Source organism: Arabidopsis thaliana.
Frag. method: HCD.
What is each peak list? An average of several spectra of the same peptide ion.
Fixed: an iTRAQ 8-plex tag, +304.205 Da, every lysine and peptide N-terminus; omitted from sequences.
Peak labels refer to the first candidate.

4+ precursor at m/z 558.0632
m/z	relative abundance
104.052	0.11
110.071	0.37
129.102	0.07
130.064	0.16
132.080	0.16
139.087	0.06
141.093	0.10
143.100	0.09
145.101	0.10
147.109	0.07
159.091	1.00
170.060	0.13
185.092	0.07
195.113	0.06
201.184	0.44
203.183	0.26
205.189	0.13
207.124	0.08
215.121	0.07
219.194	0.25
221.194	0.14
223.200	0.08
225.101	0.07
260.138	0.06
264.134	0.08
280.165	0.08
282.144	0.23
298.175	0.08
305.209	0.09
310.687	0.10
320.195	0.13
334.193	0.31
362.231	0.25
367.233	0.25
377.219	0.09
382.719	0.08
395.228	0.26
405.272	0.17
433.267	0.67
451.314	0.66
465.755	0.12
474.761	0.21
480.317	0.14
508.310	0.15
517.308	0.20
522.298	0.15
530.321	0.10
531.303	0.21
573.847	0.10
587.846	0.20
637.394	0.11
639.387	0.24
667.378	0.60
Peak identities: 159.091 -> imm W | 433.267 -> b2 | 451.314 -> y1 | 667.378 -> b4 | 110.071 -> imm H | 334.193 -> b4++ | 395.228 -> int PPSL | 362.231 -> b1 | 639.387 -> a4 | 282.144 -> int PPS | 531.303 -> b8++ | 474.761 -> b7++ | 587.846 -> b9++ | 405.272 -> a2 | 508.310 -> int PPSLL | 522.298 -> b8-H2O++ | 465.755 -> b7-H2O++ | 637.394 -> y2 | 104.052 -> imm M | 530.321 -> b3 | 310.687 -> y2-NH3++ | 305.209 -> intact tag | 298.175 -> int PSL | 264.134 -> int PPS-H2O | 280.165 -> int PSL-H2O | 382.719 -> b5++ | 185.092 -> int PS | 195.113 -> int PP
Sequence: GAPHPPSLLMADTWK
P(correct): 0.99
Modifications: only the fixed ones
Stretches of unproven order: P6-S7, M10-T13